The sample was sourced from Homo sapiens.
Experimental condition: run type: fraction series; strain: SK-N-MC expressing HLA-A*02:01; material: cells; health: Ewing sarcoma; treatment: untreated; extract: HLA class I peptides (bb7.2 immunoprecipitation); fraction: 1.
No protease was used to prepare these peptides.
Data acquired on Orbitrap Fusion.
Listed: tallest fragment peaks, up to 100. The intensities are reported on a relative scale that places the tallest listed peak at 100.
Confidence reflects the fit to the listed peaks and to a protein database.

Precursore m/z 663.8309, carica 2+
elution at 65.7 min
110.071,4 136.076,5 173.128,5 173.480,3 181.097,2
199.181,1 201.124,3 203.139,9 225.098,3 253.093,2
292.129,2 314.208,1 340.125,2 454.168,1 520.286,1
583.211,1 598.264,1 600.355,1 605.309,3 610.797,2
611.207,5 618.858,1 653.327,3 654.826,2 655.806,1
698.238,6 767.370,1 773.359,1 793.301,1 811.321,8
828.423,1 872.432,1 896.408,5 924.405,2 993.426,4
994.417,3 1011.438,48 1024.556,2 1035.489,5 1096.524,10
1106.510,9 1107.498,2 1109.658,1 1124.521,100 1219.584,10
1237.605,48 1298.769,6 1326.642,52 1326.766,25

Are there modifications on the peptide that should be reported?
No, none.

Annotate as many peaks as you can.
203.139 [y2 +LA]; 201.124 [b2 +SL]; 314.208 [b3 +I]; 653.327 [b6 +SHD]; 767.370 [b7 +N]; 896.408 [b8 +E]; 1011.438 [b9 +D]; 1124.521 [b10 +L]; 1237.605 [b11 +L]; 520.286 [b5-H2O]; 993.426 [b9-H2O]; 994.417 [b9-NH3]; 1106.510 [b10-H2O]; 1107.498 [b10-NH3]; 610.797 [b11-NH3++]; 173.128 [a2]; 1096.524 [a10]; 654.826 [p-H2O++]; 225.098 [internal SH]; 253.093 [internal HD]; 340.125 [internal SHD]; 454.168 [internal SHDN]; 110.071 [imm(H)]

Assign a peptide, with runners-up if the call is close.
SLISHDNEDLLA (confident)

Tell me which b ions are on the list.
b2, b3, b6, b7, b8, b9, b10 and b11.

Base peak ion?
m/z 1124.521: b10, the first 10 residues (SLISHDNEDL), charge 1+.

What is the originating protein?
Homeobox protein Hox-C9 (HOXC9, P31274), residues 14 to 25.

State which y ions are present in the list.
y2.